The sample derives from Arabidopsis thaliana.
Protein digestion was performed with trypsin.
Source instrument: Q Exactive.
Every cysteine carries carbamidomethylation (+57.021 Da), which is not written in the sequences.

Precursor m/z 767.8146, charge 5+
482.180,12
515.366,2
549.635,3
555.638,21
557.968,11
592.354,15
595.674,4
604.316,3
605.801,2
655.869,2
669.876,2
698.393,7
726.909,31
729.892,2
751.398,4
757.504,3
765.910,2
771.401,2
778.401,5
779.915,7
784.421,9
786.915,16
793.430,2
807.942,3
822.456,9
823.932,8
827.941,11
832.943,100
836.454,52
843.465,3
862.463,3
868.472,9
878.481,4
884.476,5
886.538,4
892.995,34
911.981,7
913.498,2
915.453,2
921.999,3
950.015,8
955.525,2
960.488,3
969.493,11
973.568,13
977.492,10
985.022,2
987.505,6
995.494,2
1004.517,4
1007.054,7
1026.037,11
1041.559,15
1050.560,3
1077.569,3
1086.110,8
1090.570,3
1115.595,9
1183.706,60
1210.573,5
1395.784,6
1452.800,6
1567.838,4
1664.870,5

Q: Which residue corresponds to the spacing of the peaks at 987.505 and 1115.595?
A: Gap of 128.090 observed, consistent with residue mass 128.095 for lysine (K).

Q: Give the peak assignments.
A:
y15^2 832.943
y10 1183.706
b16^2 836.454
b17^2 892.995
y13^2 726.909
y15^3 555.638
b15^2 786.915
y10^2 592.354
b20-H2O^2 1041.559
y8 973.568
y19^2 1026.037
b16^3 557.968
b16-NH3^2 827.941
y18^2 969.493
y14^2 784.421
y16^2 868.472
b11 1115.595
y15-H2O^2 823.932
y12^2 698.393
b19^2 1007.054
y17^2 911.981
b10 987.505
y13 1452.800
y12 1395.784
b17-NH3^2 884.476
y15 1664.870
b15-NH3^2 778.401
y7 886.538
b17^3 595.674
y14 1567.838
y18-H2O^2 960.488
b6 604.316
b21-NH3^2 1077.569
y6 757.504
b20^2 1050.560
b14^2 729.892
y4 515.366

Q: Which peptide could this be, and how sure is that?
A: IGYGGRPQSAKPVFNVILDSAPDGPDPLSEELKLVR
Probability: 0.99

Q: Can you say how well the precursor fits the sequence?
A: The mass error is +1.3 ppm, as the calculated m/z is 767.8136.

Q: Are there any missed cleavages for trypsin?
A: 1, after K33.

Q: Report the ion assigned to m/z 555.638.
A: The ion y15^3 accounts for m/z 555.638: the last 15 residues (PDGPDPLSEELKLVR), charge 3+.

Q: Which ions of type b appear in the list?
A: b6, b10, b11, b14, b15, b16, b17, b19 and b20.